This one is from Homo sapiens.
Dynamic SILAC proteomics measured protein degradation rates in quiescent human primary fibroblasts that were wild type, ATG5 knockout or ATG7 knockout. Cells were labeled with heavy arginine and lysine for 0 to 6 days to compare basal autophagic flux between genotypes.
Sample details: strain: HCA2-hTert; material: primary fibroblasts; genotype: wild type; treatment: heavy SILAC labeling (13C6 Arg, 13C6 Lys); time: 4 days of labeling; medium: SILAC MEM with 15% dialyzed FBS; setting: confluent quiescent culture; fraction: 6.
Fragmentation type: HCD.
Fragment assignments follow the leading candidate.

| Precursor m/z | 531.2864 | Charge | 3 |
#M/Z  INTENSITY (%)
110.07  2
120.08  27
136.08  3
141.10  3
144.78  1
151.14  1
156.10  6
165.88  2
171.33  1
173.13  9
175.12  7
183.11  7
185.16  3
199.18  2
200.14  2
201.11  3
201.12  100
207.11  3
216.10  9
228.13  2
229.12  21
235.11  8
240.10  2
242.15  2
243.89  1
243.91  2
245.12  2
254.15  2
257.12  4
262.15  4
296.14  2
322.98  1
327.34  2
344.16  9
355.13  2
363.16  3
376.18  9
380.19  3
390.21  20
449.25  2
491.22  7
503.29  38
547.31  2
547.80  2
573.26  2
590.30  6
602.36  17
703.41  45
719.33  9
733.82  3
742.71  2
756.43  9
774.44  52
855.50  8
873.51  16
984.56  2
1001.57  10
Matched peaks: 175.12: y1, 262.15: y2, 390.21: y3, 503.29: y4, 602.36: y5, 703.41: y6, 774.44: y7, 873.51: y8, 1001.57: y9, 229.12: b2, 376.18: b3, 719.33: b6, 245.12: y2-NH3, 756.43: y7-H2O, 855.50: y8-H2O, 573.26: b5-H2O, 201.12: a2, 200.14: QV-CO internal, 207.11: FS-CO internal, 216.10: SQ internal, 228.13: QV internal, 235.11: FS internal, 242.15: IQ internal, 257.12: QQ internal, 344.16: SQQ internal, 363.16: FSQ internal, 491.22: FSQQ internal, 120.08: imm F
Sequence: DIFSQQVATVIQSR
ID confidence: high, 99%
Modifications: none; Chemical formula: C69H114N20O23; Precursor error: +0.5 ppm; From protein: Vacuolar protein sorting-associated protein 35 (VPS35, Q96QK1); Residues the ladder does not order: D1-I2, S4-Q5